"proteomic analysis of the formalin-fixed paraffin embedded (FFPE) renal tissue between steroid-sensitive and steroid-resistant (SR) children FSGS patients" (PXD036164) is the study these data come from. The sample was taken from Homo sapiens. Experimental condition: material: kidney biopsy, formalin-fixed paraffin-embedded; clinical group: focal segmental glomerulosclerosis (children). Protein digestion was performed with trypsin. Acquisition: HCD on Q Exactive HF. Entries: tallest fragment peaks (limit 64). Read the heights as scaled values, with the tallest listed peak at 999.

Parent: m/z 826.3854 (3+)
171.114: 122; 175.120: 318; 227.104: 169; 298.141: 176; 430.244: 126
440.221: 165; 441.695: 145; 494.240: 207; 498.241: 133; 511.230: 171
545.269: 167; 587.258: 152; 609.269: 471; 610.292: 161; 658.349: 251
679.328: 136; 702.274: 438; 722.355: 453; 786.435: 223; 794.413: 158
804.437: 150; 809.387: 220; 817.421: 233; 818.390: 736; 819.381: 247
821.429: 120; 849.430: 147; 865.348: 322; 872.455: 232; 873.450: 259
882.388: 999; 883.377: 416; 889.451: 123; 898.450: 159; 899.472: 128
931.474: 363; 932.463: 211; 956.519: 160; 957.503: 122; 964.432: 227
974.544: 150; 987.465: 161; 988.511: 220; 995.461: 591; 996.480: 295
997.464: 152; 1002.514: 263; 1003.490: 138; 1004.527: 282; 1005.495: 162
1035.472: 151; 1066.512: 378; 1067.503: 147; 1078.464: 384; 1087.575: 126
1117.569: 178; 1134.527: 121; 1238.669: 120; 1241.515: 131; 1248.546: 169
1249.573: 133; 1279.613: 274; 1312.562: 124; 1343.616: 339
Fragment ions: {"b2": 171.114, "y1": 175.120, "int. PEA": 298.141, "y4-CH4SO": 430.244, "y7^2+": 441.695, "y4": 494.240, "y8^2+": 498.241, "y5-CH4SO": 545.269, "y5": 609.269, "y6": 722.355, "y7-CH4SO": 818.390, "y7-NH3": 865.348, "y7": 882.388, "y8-CH4SO": 931.474, "y8": 995.461, "y9-CH4SO": 1002.514, "b10": 1035.472, "y9": 1066.512, "b11": 1134.527, "b13": 1248.546, "y12-CH4SO": 1279.613, "y12": 1343.616}
Interpretation: AVPEAAAM(ox)DYVGGYALC(cam)LDM(ox)TAR
ID confidence: high, 90%
Mods: oxidation on M8, carbamidomethylation on C17 and oxidation on M20
Molecular formula: C105H165N27O36S3
Monoisotopic mass: 2476.1073 Da
Intensity explained: 47%
Bonds covered: 11 of 22
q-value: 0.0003
Source protein: Oxaloacetate tautomerase FAHD1, mitochondrial (FAHD1, Q6P587)
Protein positions: 81-103
Order not shown by the fragments: A1-V2, P3-Y10, M20-A22